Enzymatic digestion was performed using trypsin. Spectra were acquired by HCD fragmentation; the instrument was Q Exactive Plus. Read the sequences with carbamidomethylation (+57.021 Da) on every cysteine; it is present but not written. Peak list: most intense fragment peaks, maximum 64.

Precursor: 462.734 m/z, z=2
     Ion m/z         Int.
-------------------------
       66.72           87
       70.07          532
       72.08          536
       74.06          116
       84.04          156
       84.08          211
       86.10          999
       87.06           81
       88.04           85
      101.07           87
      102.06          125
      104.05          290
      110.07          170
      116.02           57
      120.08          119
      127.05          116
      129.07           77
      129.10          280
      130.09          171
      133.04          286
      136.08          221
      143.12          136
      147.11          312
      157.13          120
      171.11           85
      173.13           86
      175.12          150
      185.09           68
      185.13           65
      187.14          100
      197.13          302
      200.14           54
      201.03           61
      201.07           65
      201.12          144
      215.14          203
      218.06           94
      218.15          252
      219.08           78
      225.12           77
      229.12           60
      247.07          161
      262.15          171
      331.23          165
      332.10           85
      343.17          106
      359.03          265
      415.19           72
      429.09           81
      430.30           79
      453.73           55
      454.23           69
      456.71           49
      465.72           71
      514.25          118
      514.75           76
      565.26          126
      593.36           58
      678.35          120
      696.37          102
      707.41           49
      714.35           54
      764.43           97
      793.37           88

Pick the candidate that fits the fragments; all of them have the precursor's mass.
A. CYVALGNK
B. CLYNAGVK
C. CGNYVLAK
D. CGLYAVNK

The answer is C.

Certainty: 99%
Ions assigned: immonium V 72.08, immonium K-NH3 84.08, immonium L/I 86.10, immonium N 87.06, y1-H2O 129.10, y1-NH3 130.09, a1 133.04, immonium Y 136.08, y1 147.11, y2-H2O 200.14, y2-NH3 201.12, b2 218.06, y2 218.15, y3 331.23, b3 332.10, y4 430.30, prec-H2O²⁺ 453.73, y5 593.36, y6 707.41, y7 764.43